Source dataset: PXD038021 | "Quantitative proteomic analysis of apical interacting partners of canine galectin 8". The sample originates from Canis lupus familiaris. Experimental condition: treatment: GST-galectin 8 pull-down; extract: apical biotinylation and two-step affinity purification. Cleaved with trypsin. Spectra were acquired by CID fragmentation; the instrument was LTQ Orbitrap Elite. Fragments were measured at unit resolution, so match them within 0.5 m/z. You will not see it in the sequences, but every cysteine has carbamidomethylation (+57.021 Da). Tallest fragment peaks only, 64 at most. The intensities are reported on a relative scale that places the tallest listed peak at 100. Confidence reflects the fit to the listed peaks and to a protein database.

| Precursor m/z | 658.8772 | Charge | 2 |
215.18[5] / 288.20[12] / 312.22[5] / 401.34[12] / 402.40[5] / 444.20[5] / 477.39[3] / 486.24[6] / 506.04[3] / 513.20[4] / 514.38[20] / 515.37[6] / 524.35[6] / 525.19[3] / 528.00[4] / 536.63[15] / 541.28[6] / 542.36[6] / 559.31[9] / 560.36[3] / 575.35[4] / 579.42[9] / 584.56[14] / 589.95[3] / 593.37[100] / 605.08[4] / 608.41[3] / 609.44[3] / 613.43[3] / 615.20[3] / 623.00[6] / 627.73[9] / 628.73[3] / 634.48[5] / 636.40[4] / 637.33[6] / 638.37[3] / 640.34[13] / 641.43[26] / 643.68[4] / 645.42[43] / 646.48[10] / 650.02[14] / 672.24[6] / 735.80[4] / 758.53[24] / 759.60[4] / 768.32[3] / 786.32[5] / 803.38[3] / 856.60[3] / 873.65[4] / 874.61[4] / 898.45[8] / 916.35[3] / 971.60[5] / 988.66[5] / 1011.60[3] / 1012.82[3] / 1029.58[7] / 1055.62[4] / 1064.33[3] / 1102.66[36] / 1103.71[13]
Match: unidentified
Neutral mass: 1315.740 Da